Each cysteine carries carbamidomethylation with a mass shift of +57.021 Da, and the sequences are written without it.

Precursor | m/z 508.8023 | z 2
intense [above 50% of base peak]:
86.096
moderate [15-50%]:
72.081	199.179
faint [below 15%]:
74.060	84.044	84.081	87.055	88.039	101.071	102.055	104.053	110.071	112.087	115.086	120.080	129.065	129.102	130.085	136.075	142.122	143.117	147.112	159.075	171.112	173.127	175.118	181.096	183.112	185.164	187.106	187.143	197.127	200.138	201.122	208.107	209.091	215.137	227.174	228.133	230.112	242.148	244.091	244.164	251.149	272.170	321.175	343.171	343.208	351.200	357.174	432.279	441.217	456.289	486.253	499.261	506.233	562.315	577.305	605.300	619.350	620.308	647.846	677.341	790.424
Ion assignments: 147.11 y1+ | 321.18 y3+ | 562.32 y5+ | 677.34 y6+ | 790.42 y7+ | 227.17 b2+ | 129.10 y1-H2O+ | 130.09 y1-NH3+ | 199.18 a2+ | 357.17 int LDQ | 84.04 immonium Q-NH3 | 84.08 immonium K-NH3 | 86.10 immonium L/I | 88.04 immonium D | 101.07 immonium Q
Sequence: IILDQLSSK
Assignment confidence: 0.80
Close rivals: ILLDSSQLK [0.15]
The evidence is split between these peptides.

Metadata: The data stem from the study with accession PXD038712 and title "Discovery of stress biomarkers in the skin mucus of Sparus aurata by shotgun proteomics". Sampled organism(s): Sparus aurata. The peptides result from digestion with trypsin. Data acquired on Q Exactive.